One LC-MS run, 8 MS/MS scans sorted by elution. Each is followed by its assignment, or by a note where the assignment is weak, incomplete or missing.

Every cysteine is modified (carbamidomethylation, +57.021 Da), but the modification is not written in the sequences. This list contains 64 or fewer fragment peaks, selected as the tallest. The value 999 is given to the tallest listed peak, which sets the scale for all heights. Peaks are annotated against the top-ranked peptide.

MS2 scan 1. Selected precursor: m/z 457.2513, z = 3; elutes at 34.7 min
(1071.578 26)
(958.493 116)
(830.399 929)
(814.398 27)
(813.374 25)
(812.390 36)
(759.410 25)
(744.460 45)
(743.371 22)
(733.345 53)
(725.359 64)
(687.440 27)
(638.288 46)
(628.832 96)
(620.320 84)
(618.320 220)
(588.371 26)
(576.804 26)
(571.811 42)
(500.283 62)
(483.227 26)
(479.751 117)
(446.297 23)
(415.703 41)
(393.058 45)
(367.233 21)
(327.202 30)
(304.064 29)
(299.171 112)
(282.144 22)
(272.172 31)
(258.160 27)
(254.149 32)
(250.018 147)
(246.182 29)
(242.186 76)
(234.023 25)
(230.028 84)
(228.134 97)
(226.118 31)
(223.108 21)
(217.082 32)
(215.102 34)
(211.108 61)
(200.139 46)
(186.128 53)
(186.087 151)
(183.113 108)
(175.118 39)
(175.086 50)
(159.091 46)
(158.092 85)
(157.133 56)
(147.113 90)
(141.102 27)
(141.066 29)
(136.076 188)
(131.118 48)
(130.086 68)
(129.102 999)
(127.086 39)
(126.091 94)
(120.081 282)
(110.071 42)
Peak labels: y(5)+ at 618.320, y(6)+ at 733.345, y(7)+ at 830.399, y(7)++ at 415.703, y(8)+ at 958.493, y(8)++ at 479.751, y(9)+ at 1071.578, y(10)++ at 571.811, y(11)++ at 628.832, b(2)+ at 228.134, b(3)+ at 299.171, y(2)-H2O+ at 217.082, y(7)-H2O+ at 812.390, y(7)-NH3+ at 813.374, y(11)-NH3++ at 620.320, b(2)-NH3+ at 211.108, b(3)-NH3+ at 282.144, a(2)+ at 200.139, int PDNR at 483.227, int PDNRIE at 725.359
Best hit: LNALKPDNRIES (confident)

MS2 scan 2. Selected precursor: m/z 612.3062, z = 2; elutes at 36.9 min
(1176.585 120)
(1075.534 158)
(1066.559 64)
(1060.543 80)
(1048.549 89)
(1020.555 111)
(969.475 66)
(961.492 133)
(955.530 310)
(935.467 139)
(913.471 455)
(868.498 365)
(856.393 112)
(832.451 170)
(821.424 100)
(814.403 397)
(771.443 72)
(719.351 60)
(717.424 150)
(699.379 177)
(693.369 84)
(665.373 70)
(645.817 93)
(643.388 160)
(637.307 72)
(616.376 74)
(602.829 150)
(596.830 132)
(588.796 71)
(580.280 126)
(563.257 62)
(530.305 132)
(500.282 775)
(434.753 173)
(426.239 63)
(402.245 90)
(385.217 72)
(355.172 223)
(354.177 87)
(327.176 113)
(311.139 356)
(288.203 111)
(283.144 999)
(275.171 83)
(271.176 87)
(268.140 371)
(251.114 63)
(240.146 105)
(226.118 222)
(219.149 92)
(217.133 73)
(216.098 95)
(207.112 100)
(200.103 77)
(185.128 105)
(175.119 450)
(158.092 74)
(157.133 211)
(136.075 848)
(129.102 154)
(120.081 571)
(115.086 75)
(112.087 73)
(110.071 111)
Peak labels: y(2)+ at 275.171, y(4)+ at 500.282, y(6)+ at 699.379, y(7)+ at 814.403, y(8)+ at 913.471, y(9)+ at 1060.543, b(2)+ at 311.139, y(1)-H2O+ at 129.102, y(3)-H2O+ at 385.217, a(2)+ at 283.144, int AQ at 200.103, int QP at 226.118, int QPQ at 354.177, F immonium at 120.081, Y immonium at 136.075
Best hit: YFVDAQPQQK (confident)

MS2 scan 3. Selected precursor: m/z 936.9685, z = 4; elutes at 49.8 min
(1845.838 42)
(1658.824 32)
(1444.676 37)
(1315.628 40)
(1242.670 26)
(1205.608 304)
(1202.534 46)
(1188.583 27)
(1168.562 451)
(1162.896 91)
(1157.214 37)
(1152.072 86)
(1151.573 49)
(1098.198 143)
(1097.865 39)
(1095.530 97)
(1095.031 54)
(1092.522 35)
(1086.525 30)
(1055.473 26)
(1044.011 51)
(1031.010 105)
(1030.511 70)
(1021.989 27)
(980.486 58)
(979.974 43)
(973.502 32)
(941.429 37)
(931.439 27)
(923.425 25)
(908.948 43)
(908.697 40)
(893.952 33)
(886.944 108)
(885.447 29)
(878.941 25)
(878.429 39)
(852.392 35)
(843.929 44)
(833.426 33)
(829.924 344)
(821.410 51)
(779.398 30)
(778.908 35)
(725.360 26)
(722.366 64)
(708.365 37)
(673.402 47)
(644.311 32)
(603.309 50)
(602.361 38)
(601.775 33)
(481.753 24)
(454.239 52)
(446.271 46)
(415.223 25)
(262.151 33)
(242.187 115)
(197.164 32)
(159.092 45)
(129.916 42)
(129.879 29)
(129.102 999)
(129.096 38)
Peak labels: y(2)+ at 262.151, y(4)+ at 446.271, y(6)+ at 602.361, y(7)+ at 673.402, y(8)+ at 833.426, y(11)+ at 1205.608, y(11)++ at 603.309, y(15)+ at 1658.824, y(15)++ at 829.924, y(16)++ at 886.944, y(17)++ at 979.974, y(18)++ at 1030.511, y(19)++ at 1095.031, y(20)++ at 1151.573, y(29)+++ at 1097.865, y(31)+++ at 1168.562, y(32)++++ at 908.697, b(2)+ at 242.187, b(13)++ at 722.366, b(14)++ at 778.908, b(16)++ at 893.952, b(18)++ at 1044.011, y(11)-NH3+ at 1188.583, y(15)-NH3++ at 821.410, y(16)-NH3++ at 878.429, y(18)-NH3++ at 1021.989, y(19)-NH3++ at 1086.525, b(16)-NH3++ at 885.447, int PNNK at 454.239, int PDNRIE at 725.360, W immonium at 159.092, y(32)++++ iso1 at 908.948, y(18)++ iso1 at 1031.010, y(19)++ iso1 at 1095.530, y(29)+++ iso1 at 1098.198, y(20)++ iso1 at 1152.072
Best hit: LKPDNRIESEGGFIETWNPNNKPFQCAGVALSR (fairly confident)

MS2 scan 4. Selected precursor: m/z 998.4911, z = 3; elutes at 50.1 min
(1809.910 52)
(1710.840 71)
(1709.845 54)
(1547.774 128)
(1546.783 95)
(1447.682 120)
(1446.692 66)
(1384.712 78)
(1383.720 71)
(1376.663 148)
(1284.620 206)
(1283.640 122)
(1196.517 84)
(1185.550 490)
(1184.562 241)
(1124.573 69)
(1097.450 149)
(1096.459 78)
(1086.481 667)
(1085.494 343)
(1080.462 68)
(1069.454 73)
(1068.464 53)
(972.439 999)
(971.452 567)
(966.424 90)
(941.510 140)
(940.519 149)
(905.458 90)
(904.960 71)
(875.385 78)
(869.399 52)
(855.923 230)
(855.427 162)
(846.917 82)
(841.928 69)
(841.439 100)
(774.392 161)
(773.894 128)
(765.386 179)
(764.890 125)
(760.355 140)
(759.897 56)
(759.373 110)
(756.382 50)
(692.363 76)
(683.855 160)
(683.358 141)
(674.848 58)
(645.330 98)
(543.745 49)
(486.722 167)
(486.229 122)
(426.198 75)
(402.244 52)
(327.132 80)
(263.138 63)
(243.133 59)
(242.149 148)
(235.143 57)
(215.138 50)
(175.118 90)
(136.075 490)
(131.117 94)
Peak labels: y(1)+ at 175.118, y(3)+ at 402.244, y(5)+ at 645.330, y(6)+ at 760.355, y(7)+ at 875.385, y(8)+ at 972.439, y(8)++ at 486.722, y(9)+ at 1086.481, y(9)++ at 543.745, y(10)+ at 1185.550, y(11)+ at 1284.620, y(12)+ at 1447.682, y(25)++ at 1376.663, b(2)+ at 242.149, b(9)+ at 940.519, b(14)+ at 1383.720, b(14)++ at 692.363, b(15)+ at 1546.783, b(15)++ at 773.894, b(16)+ at 1709.845, b(16)++ at 855.427, b(17)++ at 904.960, y(9)-H2O+ at 1068.464, y(9)-NH3+ at 1069.454, b(14)-H2O++ at 683.358, b(14)-NH3++ at 683.855, b(15)-H2O++ at 764.890, b(15)-NH3++ at 765.386, b(16)-NH3++ at 846.917, int YV-CO at 235.143, int YV at 263.138, int YY at 327.132, int YYV at 426.198, Y immonium at 136.075, b(15)++ iso1 at 774.392, b(16)++ iso1 at 855.923, b(17)++ iso1 at 905.458, b(14)+ iso1 at 1384.712, b(15)+ iso1 at 1547.774, b(16)+ iso1 at 1710.840
Best hit: LQSGDALRVPSGTTYYVVNPDN(+0.98)NENLR (leaning)

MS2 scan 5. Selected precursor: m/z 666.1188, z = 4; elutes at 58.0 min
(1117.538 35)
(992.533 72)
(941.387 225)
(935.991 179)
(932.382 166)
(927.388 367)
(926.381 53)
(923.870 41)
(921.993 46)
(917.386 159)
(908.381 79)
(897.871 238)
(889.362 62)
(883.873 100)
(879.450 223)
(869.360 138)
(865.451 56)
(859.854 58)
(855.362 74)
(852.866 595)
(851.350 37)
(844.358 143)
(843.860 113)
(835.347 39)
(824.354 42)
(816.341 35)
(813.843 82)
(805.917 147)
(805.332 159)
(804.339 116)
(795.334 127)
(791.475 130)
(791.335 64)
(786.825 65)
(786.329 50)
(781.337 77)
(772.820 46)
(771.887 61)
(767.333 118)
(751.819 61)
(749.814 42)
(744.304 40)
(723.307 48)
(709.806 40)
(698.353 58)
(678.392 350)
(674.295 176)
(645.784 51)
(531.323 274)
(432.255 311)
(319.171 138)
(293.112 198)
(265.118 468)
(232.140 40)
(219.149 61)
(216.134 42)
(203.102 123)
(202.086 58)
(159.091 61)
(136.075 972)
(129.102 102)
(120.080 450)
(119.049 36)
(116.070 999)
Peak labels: y(2)+ at 232.140, y(3)+ at 319.171, y(4)+ at 432.255, y(5)+ at 531.323, y(6)+ at 678.392, y(7)+ at 791.475, b(2)+ at 216.134, b(15)++ at 805.917, b(16)++ at 879.450, b(17)++ at 935.991, b(18)++ at 992.533, F immonium at 120.080
Best hit: SKPNTILLPHHADADFLLFVLSGR (fairly confident)

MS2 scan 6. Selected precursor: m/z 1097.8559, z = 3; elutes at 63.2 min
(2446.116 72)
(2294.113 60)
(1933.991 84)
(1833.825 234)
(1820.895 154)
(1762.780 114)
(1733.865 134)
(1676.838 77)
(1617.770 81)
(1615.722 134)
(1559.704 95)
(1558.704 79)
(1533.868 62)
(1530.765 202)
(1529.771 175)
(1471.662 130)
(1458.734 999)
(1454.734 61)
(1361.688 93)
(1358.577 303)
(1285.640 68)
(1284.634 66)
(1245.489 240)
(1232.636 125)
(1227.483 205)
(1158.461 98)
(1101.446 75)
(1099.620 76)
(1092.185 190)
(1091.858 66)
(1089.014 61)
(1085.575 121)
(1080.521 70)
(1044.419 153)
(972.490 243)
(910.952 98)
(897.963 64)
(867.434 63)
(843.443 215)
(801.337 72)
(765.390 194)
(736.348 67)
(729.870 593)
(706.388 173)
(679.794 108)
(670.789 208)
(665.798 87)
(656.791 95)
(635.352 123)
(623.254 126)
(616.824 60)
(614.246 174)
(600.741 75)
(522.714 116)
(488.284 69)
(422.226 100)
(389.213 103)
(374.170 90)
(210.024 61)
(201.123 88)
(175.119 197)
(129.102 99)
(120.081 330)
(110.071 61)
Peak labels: y(1)+ at 175.119, y(3)+ at 389.213, y(4)+ at 488.284, y(5)+ at 635.352, y(6)+ at 706.388, y(7)+ at 843.443, y(7)++ at 422.226, y(8)+ at 972.490, y(9)+ at 1085.575, y(10)+ at 1232.636, y(10)++ at 616.824, y(11)+ at 1361.688, y(12)+ at 1458.734, y(12)++ at 729.870, y(13)+ at 1529.771, y(13)++ at 765.390, y(14)+ at 1676.838, y(15)+ at 1733.865, y(15)++ at 867.434, y(16)+ at 1820.895, y(16)++ at 910.952, y(17)+ at 1933.991, b(6)+ at 801.337, b(8)+ at 1044.419, b(8)++ at 522.714, b(9)+ at 1101.446, b(10)+ at 1158.461, b(11)+ at 1245.489, b(11)++ at 623.254, b(12)+ at 1358.577, b(12)++ at 679.794, b(13)+ at 1471.662, b(14)+ at 1558.704, b(15)+ at 1615.722, b(16)+ at 1762.780, b(17)+ at 1833.825, y(28)-NH3++ at 1559.704, b(11)-H2O+ at 1227.483, b(11)-H2O++ at 614.246, b(12)-H2O++ at 670.789, precursor-H2O+++ at 1091.858, precursor-NH3+++ at 1092.185, int SI at 201.123, int PEF at 374.170, H immonium at 110.071, F immonium at 120.081, y(13)+ iso1 at 1530.765
Best hit: RQ(+0.98)QEEENEGGSILSGFAPEFLEHAFVVDR (tentative) / RQQ(+0.98)EEENEGGSILSGFAPEFLEHAFVVDR (tentative)

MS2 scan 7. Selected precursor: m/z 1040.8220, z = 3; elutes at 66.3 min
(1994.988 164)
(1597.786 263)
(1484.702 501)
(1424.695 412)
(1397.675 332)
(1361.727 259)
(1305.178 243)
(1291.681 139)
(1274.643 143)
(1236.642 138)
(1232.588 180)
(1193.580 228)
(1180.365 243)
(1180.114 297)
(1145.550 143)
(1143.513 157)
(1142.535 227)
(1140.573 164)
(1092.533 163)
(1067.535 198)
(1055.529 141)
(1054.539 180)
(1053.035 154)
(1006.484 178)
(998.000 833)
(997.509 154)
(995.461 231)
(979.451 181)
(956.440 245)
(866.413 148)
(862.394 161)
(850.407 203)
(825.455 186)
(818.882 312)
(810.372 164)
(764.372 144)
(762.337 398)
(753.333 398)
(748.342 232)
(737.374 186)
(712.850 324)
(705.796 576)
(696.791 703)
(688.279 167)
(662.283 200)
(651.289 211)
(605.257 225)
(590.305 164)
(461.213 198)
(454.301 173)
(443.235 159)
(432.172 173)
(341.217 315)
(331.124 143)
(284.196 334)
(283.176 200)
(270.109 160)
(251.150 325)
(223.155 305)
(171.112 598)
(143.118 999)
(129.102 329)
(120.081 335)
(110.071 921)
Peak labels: y(4)+ at 461.213, y(7)+ at 850.407, y(8)+ at 979.451, y(9)+ at 1092.533, y(10)+ at 1193.580, y(12)+ at 1397.675, y(13)+ at 1484.702, y(14)+ at 1597.786, y(21)++ at 1142.535, b(10)++ at 605.257, b(12)++ at 662.283, b(13)++ at 705.796, b(14)++ at 762.337, b(15)++ at 818.882, b(16)++ at 862.394, b(13)-H2O++ at 696.791, b(14)-H2O++ at 753.333, b(15)-NH3++ at 810.372, int EGGS at 331.124, H immonium at 110.071, F immonium at 120.081
Best hit: GKHQQEEENEGGSILSGFTLEFLEHAFS (fairly confident)

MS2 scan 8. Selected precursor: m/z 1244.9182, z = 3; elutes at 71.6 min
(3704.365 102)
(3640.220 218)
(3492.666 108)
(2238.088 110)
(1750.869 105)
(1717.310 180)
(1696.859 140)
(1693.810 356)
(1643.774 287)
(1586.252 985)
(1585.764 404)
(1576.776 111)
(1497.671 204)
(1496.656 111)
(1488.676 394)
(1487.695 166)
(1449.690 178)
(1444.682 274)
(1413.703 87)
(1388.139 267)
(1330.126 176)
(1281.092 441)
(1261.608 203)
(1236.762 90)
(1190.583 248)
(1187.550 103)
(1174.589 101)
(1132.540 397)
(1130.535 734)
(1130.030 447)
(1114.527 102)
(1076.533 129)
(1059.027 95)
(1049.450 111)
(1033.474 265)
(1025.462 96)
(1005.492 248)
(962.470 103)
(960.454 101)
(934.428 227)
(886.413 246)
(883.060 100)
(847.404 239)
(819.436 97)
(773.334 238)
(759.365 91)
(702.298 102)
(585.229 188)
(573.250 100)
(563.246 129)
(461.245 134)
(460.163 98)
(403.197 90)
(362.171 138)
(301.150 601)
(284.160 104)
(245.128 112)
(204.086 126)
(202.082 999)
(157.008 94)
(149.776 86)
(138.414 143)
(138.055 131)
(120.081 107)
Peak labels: y(4)+ at 461.245, y(8)+ at 819.436, y(10)+ at 1005.492, y(11)+ at 1076.533, y(12)+ at 1190.583, y(13)+ at 1261.608, y(15)+ at 1449.690, y(17)+ at 1693.810, y(17)++ at 847.404, y(22)++ at 1130.030, y(23)++ at 1187.550, y(25)++ at 1330.126, y(28)++ at 1487.695, y(30)++ at 1585.764, b(2)+ at 202.082, b(3)+ at 301.150, b(5)+ at 563.246, b(7)+ at 759.365, int PVS at 284.160, int VFD at 362.171, F immonium at 120.081, y(22)++ iso1 at 1130.535
Best hit: SNVFDPVSLDVWDPLEGFPFSTANAGESSAIANTR, carrying a sodium ion in place of a proton (+21.982 Da) at an undetermined site (tentative)

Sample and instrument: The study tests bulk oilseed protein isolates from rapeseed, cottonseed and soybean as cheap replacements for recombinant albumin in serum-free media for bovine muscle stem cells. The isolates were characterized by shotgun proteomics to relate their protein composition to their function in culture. Conditions of this sample: organism: Glycine max; material: soybean protein isolate; extract: alkaline extraction, acid precipitation, soluble at pH 7.2, ultrafiltration 3 kDa. Enzyme: trypsin. Instrument used: Orbitrap Exploris 480. Fragmentation used: HCD.